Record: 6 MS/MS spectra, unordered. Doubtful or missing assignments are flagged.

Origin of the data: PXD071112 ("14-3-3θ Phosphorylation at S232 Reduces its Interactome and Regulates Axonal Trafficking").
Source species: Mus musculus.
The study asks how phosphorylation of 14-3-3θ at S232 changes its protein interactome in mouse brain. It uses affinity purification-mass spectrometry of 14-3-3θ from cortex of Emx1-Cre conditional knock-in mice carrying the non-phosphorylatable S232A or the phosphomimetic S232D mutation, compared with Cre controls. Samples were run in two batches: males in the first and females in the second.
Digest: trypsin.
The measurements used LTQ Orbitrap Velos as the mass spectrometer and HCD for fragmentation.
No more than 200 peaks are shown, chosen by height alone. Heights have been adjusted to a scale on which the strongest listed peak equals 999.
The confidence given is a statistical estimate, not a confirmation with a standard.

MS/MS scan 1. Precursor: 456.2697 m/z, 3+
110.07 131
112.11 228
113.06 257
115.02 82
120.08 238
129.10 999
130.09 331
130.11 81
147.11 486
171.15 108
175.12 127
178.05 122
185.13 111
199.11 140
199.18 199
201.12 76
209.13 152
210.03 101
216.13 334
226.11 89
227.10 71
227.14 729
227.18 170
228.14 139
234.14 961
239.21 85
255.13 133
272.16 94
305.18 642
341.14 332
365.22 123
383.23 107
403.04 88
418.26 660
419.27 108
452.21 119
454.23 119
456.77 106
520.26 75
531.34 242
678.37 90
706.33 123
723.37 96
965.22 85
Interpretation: (+26)-DLKPENLLLASK
Confidence in the match: more likely than not, 80%
Annotated peaks: 129.10 = y1-H2O+, 130.09 = y1-NH3+, 130.11 = y1-H2O+ isotope, 147.11 = y1+, 185.13 = int(LA), 216.13 = y2-H2O+, 227.14 = a2+, 228.14 = a2+ isotope, 234.14 = y2+, 255.13 = b2+, 272.16 = int(LAS), 305.18 = y3+, 341.14 = int(PEN), 365.22 = b3-H2O+, 383.23 = b3+, 418.26 = y4+, 419.27 = y4+ isotope, 454.23 = int(PENL), 531.34 = y5+, 706.33 = b6-NH3+, 723.37 = b6+

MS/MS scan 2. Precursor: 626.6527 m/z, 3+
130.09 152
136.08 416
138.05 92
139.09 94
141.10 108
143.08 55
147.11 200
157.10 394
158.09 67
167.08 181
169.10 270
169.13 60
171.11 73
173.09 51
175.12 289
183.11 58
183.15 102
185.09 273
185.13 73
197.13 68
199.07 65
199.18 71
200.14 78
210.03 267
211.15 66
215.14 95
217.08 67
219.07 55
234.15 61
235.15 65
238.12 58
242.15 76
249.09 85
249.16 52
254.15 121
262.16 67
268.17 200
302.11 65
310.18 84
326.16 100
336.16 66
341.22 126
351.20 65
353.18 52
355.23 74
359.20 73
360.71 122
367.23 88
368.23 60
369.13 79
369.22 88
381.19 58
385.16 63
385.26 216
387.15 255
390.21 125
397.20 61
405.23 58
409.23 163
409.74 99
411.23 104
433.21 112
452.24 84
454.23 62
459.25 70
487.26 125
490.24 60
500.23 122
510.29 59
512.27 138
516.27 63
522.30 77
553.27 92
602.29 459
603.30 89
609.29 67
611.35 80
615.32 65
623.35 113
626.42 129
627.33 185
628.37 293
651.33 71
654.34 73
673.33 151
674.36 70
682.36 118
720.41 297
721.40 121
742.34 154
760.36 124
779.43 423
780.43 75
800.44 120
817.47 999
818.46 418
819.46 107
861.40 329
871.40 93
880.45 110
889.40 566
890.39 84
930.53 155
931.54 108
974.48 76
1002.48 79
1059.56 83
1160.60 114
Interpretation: (ac)-AASDIAM(ox)TELPPTHPIR
Confidence in the match: highly likely, 85%
Modifications: acetylation on the N-terminus and oxidation on M7 | Error: +0.5 ppm | Bonds covered: 9 of 16
Annotated peaks: 157.10 = a2+, 158.09 = y1-NH3+, 167.08 = b2-H2O+, 175.12 = y1+, 185.09 = b2+, 360.71 = y6++, 385.26 = y3+, 387.15 = b4+, 409.23 = y7++, 409.74 = y7++ isotope, 433.21 = int(IAM(ox)T), 500.23 = b5+, 553.27 = b6-H2O+, 623.35 = y5+, 654.34 = y11++, 720.41 = y6+, 800.44 = y7-NH3+, 817.47 = y7+

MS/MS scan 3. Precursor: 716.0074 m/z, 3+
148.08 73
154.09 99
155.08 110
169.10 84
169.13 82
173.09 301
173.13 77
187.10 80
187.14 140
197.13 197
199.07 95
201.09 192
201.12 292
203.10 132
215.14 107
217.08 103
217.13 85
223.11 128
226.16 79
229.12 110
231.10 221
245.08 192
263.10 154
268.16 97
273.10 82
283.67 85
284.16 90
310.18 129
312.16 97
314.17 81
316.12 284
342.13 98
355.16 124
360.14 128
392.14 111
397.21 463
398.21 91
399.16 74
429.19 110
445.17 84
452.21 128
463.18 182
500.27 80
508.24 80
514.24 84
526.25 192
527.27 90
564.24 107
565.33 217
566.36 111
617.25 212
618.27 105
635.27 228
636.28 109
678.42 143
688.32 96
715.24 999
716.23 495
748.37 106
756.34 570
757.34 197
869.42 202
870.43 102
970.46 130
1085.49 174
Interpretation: TAFDEAIAELDTLSE(me)ESYK
Confidence in the match: highly likely, 85%
Modifications: methylation on E15 | Error: +0.1 ppm | Bonds covered: 8 of 18
Annotated peaks: 155.08 = b2-H2O+, 173.09 = b2+, 310.18 = y2+, 314.17 = int(EAI), 316.12 = int(DEA), 342.13 = int(SE(me)E-H2O), 360.14 = int(SE(me)E), 397.21 = y3+, 398.21 = y3+ isotope, 463.18 = int(AFDE), 508.24 = y4-H2O+, 526.25 = y4+, 617.25 = b6-H2O+, 635.27 = b6+, 636.28 = b6+ isotope, 756.34 = y6+, 757.34 = y6+ isotope, 869.42 = y7+, 870.43 = y7+ isotope, 1085.49 = y9+

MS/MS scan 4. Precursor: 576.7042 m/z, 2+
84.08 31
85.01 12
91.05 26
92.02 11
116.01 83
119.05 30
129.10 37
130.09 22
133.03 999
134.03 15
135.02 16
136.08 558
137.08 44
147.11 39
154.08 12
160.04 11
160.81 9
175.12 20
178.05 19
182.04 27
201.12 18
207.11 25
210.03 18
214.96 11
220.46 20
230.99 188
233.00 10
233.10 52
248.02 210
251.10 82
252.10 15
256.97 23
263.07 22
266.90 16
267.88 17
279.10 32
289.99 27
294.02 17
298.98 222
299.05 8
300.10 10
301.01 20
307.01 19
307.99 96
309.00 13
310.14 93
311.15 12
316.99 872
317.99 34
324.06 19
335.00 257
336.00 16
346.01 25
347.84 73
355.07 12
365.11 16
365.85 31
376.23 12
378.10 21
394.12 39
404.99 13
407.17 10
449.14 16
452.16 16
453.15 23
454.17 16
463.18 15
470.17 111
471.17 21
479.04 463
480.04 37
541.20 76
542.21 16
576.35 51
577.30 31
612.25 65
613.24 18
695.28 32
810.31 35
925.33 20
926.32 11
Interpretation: YDDM(ox)AAC(cam)M(diox)K
Confidence in the match: more likely than not, 75%
Annotated peaks: 84.08 = Imm-K-NH3, 129.10 = y1-H2O+, 130.09 = y1-NH3+, 136.08 = Imm-Y, 137.08 = Imm-Y isotope, 147.11 = y1+, 251.10 = a2+, 252.10 = a2+ isotope, 279.10 = b2+, 310.14 = y2+, 311.15 = y2+ isotope, 378.10 = int(DDM(ox)), 394.12 = b3+, 452.16 = y3-H2O+, 453.15 = y3-NH3+, 470.17 = y3+, 471.17 = y3+ isotope, 541.20 = y4+, 542.21 = y4+ isotope, 612.25 = y5+

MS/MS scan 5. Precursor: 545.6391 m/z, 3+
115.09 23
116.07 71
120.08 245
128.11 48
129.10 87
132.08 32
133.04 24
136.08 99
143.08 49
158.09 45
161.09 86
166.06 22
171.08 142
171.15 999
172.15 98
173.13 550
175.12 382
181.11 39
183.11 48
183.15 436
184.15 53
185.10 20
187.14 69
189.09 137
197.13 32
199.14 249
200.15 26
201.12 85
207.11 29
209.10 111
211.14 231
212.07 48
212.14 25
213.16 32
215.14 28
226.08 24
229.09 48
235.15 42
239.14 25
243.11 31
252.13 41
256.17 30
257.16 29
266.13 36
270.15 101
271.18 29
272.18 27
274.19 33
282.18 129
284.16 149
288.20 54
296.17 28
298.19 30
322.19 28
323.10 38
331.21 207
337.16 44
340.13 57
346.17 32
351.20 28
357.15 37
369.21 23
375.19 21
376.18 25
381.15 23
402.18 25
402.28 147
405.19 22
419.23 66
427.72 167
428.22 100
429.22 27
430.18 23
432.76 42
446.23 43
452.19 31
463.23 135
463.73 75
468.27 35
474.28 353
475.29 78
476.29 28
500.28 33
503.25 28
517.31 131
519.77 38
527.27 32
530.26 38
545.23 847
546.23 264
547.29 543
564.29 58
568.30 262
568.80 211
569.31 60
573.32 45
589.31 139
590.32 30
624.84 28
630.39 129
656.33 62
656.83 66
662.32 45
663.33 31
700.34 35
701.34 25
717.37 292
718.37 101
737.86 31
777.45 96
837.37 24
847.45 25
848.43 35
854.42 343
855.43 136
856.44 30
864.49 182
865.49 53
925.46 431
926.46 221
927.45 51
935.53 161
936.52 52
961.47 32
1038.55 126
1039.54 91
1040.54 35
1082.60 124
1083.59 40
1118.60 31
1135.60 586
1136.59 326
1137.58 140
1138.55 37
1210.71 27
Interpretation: T(-h2o)LNNKFASFIDKVR
Confidence in the match: more likely than not, 70%
Annotated peaks: 120.08 = Imm-F, 158.09 = y1-NH3+, 175.12 = y1+, 197.13 = b2+, 257.16 = y2-NH3+, 274.19 = y2+, 402.28 = y3+, 432.76 = y7++, 468.27 = y8++, 500.28 = y4-NH3+, 503.25 = b9++, 517.31 = y4+, 630.39 = y5+, 777.45 = y6+, 864.49 = y7+, 865.49 = y7+ isotope, 935.53 = y8+, 1082.60 = y9+, 1118.60 = b10+, 1210.71 = y10+

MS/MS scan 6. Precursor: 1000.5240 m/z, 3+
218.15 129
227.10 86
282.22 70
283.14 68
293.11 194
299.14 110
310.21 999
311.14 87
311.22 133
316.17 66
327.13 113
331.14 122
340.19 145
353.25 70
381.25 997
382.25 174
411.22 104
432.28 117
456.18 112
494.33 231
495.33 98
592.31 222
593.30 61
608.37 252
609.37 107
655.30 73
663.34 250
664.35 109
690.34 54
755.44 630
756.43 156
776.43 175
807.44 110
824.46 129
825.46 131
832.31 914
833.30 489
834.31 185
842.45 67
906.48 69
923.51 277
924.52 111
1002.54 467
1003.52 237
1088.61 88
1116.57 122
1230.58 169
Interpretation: (+26)-LGLALNFSVFYYEILNNPELAC(cam)TLAK
Confidence in the match: highly likely, 90%
Modifications: an acetaldehyde adduct on the N-terminus and carbamidomethylation on C22 | Error: -0.4 ppm | Bonds covered: 14 of 25
Annotated peaks: 218.15 = y2+, 227.10 = int(PE), 282.22 = a3+, 293.11 = int(YE), 310.21 = b3+, 311.22 = b3+ isotope, 327.13 = int(YY), 353.25 = a4+, 381.25 = b4+, 411.22 = int(PELA), 432.28 = y4+, 456.18 = int(YYE), 494.33 = b5+, 495.33 = b5+ isotope, 592.31 = y5+, 608.37 = b6+, 609.37 = b6+ isotope, 663.34 = y6+, 755.44 = b7+, 776.43 = y7+, 824.46 = b8-H2O+, 825.46 = b8-NH3+, 923.51 = b9-H2O+, 924.52 = b9-H2O+ isotope, 1002.54 = y9+, 1088.61 = b10+, 1116.57 = y10+, 1230.58 = y11+